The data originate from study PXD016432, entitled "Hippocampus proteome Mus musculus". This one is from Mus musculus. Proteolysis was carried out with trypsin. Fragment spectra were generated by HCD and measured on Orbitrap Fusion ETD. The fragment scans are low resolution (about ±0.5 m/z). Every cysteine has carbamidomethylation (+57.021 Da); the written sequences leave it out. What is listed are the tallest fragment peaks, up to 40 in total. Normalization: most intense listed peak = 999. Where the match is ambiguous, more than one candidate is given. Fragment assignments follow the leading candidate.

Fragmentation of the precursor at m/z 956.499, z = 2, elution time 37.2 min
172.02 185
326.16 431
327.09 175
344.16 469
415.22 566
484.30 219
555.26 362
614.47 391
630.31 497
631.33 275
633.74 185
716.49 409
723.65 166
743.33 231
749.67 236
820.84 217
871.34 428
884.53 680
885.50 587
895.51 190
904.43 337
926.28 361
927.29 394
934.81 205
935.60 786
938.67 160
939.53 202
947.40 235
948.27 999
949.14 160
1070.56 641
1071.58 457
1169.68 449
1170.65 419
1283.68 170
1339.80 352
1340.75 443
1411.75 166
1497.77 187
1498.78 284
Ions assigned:
b1: 172.02
b3-H2O: 326.16
b3: 344.16
b4: 415.22
b5-H2O: 484.30
b6-H2O: 555.26
b7: 630.31
y7: 716.49
b8: 743.33
y16 2+: 749.67
y18 2+: 820.84
y19 2+: 871.34
y9: 884.53
b10-H2O: 939.53
parent-H2O 2+: 947.40
y11: 1070.56
y11 isotope: 1071.58
y12: 1169.68
y12 isotope: 1170.65
y14: 1339.80
y16: 1497.77
Possible peptides: {"[Carbamyl]-QTAASAGLVDAPAPSAASRK": 0.90}
Modified residues: carbamylation on the N-terminus
Chemical formula: C79H134N26O29
Calculated monoisotopic mass: 1910.9810 Da
Intensity explained: 55%
Bonds covered: 10 of 19
Protein match: Synapsin-2 (Syn2, Q64332)
Location: 94-113
Protein's organism: Mus musculus
Order taken from the database: S5-A6, D10-A11, P12-A13, P14-K20